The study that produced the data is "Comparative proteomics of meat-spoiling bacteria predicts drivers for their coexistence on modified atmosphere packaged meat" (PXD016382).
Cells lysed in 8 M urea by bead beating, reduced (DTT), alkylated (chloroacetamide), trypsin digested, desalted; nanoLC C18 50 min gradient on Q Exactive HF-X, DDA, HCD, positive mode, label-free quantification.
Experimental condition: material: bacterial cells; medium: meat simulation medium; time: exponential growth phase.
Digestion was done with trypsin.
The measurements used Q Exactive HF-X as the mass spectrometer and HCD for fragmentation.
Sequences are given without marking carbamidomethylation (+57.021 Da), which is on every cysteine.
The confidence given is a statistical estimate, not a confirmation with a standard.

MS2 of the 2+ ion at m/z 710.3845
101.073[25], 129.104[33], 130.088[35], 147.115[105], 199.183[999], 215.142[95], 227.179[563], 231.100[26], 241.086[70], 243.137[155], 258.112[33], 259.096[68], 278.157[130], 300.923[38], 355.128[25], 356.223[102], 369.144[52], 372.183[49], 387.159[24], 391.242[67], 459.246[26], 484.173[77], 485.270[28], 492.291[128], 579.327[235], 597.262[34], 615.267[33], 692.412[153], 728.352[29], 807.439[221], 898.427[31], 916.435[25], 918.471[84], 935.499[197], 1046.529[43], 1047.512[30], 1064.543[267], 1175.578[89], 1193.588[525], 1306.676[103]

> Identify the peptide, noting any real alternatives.
ILEEQDLSTLMK, 0.99

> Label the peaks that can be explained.
  199.183 a2
  227.179 b2
  1193.588 y10
  1064.543 y9
  579.327 y5
  807.439 y7
  935.499 y8
  243.137 int(LE)
  692.412 y6
  278.157 y2
  492.291 y4
  147.115 y1
  1306.676 y11
  356.223 b3
  215.142 int(TL)
  1175.578 y10-H2O
  918.471 y8-NH3
  241.086 int(EE-H2O)
  259.096 int(EE)
  391.242 y3
  369.144 int(EEQ-H2O)
  372.183 int(LEE)
  1046.529 y9-H2O
  130.088 y1-NH3
  129.104 y1-H2O
  258.112 int(EQ)
  1047.512 y9-NH3
  728.352 b6
  485.270 b4
  459.246 y8-H2O++
  231.100 int(EE-CO)
  101.073 imm Q
  387.159 int(EEQ)

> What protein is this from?
Bacteriocin transport accessory protein (BTBSAS_310005, A0A2X0S3K6, Brochothrix thermosphacta), residues 38 to 49.